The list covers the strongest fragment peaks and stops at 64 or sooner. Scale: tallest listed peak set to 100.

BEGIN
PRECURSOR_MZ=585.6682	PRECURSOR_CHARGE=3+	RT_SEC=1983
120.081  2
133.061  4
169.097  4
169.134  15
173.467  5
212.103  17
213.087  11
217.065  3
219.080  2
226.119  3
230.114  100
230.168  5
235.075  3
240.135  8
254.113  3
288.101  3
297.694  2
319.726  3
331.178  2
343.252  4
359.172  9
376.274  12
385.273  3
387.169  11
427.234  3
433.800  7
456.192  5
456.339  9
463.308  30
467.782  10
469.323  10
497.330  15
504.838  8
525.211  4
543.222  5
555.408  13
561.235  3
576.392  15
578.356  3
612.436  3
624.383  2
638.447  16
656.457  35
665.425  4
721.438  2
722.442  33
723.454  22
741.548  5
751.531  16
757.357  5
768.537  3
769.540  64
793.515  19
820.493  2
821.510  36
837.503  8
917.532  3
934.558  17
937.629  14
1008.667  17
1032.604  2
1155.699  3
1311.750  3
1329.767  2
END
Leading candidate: [+229.1629]-LLVTLPAAM[+15.9949]SSPVPN
ID confidence: confident
Also possible: nothing close
Theoretical neutral mass: 1753.9851 Da | Explained intensity: 52% | Bond coverage: 11 of 14 | Measured neutral mass: 1753.983 Da | Residues whose order the peaks leave open: P6-A7, P12-V13
Labelled peaks: 133.061 is y1 | 230.114 is y2 | 343.252 is b1 | 456.339 is b2 | 555.408 is b3 | 656.457 is b4 | 769.540 is b5 | 937.629 is b7 | 1008.667 is b8 | 1155.699 is b9 | 1329.767 is b11 | 212.103 is y2-H2O | 213.087 is y2-NH3 | 638.447 is b4-H2O | 751.531 is b5-H2O | 1311.750 is b11-H2O | 741.548 is a5 | 169.097 is internal-PA | 217.065 is internal-M[+15.9949]S-H2O | 219.080 is internal-AM[+15.9949] | 235.075 is internal-M[+15.9949]S | 240.135 is internal-PAA | 387.169 is internal-PAAM[+15.9949] | 561.235 is internal-PAAM[+15.9949]SS | 230.168 is intact tag

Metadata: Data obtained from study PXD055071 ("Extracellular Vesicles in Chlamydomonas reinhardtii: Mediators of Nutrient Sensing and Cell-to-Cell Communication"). The sample was obtained from Chlamydomonas reinhardtii. Sample details: material: extracellular vesicles from culture medium. enzyme=trypsin. Instrument and fragmentation method: Orbitrap Fusion, HCD.